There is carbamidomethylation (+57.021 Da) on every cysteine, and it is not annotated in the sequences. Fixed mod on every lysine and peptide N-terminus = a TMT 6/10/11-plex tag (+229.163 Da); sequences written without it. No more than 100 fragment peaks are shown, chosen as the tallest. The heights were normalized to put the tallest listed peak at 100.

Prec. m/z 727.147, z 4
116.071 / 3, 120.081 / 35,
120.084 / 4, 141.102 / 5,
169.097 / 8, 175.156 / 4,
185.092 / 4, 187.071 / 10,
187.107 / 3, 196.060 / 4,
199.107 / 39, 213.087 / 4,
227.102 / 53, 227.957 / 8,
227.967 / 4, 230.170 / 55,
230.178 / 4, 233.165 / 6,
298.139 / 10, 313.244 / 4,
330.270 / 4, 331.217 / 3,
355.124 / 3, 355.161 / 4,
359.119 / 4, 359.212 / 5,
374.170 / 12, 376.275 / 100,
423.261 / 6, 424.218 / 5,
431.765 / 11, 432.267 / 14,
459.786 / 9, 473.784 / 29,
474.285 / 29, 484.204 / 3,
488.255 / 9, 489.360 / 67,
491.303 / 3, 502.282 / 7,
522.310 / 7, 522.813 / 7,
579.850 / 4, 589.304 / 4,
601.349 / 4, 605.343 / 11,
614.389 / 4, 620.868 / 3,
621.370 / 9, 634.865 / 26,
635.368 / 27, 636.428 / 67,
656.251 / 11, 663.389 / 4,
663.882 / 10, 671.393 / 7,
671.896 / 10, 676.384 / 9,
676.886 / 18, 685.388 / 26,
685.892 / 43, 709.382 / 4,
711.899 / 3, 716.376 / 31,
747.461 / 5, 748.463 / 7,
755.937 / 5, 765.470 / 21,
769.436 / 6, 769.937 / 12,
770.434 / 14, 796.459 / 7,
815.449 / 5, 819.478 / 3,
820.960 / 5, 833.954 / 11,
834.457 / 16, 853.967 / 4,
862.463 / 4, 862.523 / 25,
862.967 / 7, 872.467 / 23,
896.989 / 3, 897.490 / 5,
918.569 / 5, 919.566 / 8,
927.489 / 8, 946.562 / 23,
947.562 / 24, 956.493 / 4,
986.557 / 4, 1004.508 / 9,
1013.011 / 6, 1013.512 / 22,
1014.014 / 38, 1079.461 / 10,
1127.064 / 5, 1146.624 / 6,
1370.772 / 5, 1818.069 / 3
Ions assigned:
m/z 376.28: y1
m/z 230.17: whole tag
m/z 716.38: b5
m/z 474.29: a3
m/z 872.47: b7
m/z 605.34: y3
m/z 502.28: b3
m/z 1146.62: y8
m/z 815.45: b6
m/z 897.49: y12++ M+1
m/z 601.35: b4
m/z 491.30: y2
m/z 896.99: y12++
m/z 819.48: y5
Rank 1: NTGVDVGLQSDSKPETTLNDK
Confidence: confident, 99%
Other candidates: nothing close
PTMs: only the fixed ones; Calculated monoisotopic mass: 2904.5649 Da; Bonds covered: 11 of 20; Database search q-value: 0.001

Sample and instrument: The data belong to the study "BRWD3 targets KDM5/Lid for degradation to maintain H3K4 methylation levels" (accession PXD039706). Taxonomy: Drosophila melanogaster. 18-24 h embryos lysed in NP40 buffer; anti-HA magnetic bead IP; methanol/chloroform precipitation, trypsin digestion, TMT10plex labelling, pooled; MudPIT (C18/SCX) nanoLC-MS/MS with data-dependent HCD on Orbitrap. Conditions of this sample: material: embryos; time: 18-24 h after egg laying; extract: anti-HA immunoprecipitation; mixed conditions: BRWD3-HA IP and Oregon-R control IP, 3 replicates each. Proteolysis: trypsin. Fragmentation was carried out by HCD, with Orbitrap Fusion as the instrument.